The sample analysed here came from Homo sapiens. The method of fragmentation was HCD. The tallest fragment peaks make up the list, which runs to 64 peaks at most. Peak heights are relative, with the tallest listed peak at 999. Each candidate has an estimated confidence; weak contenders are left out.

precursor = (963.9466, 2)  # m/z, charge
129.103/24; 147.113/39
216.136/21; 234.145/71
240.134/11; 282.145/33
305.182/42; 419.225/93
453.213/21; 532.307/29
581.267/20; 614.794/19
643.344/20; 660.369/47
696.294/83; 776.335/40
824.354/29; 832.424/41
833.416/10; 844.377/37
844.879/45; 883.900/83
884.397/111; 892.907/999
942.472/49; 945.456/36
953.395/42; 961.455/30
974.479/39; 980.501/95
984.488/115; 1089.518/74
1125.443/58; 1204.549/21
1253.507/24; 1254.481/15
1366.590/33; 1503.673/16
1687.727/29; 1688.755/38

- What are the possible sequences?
  AAPPSGNQN[Deamidated]GAEGDQINASK
Est. probability: 98%

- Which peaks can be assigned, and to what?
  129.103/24 [y1-H2O]; 147.113/39 [y1]
216.136/21 [y2-H2O]; 234.145/71 [y2]
240.134/11 [b3]; 282.145/33 [int(PPS)]
305.182/42 [y3]; 419.225/93 [y4]
453.213/21 [int(PPSGN)]; 532.307/29 [y5]
581.267/20 [int(PPSGNQ)]; 614.794/19 [none]
643.344/20 [y6-NH3]; 660.369/47 [y6]
696.294/83 [none]; 776.335/40 [none]
824.354/29 [none]; 832.424/41 [y8]
833.416/10 [none]; 844.377/37 [y17++]
844.879/45 [y17++ M+1]; 883.900/83 [y18-H2O++]
884.397/111 [y18-NH3++]; 892.907/999 [y18++]
942.472/49 [none]; 945.456/36 [none]
953.395/42 [none]; 961.455/30 [y9]
974.479/39 [none]; 980.501/95 [none]
984.488/115 [none]; 1089.518/74 [y11]
1125.443/58 [none]; 1204.549/21 [y12]
1253.507/24 [none]; 1254.481/15 [none]
1366.590/33 [none]; 1503.673/16 [y15]
1687.727/29 [y17]; 1688.755/38 [none]

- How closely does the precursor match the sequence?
  The expected m/z is 963.9430, making the error +3.7 ppm.

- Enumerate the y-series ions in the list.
  y1, y2, y3, y4, y5, y6, y8, y9, y11, y12, y15, y17 and y18.

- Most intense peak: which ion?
  The identity of the m/z 892.907 peak is y18++: the last 18 residues (PPSGNQNGAEGDQINASK), charge 2+.

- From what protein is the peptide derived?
  Heterogeneous nuclear ribonucleoprotein A/B (HNRNPAB, Q99729), residues 44 to 63.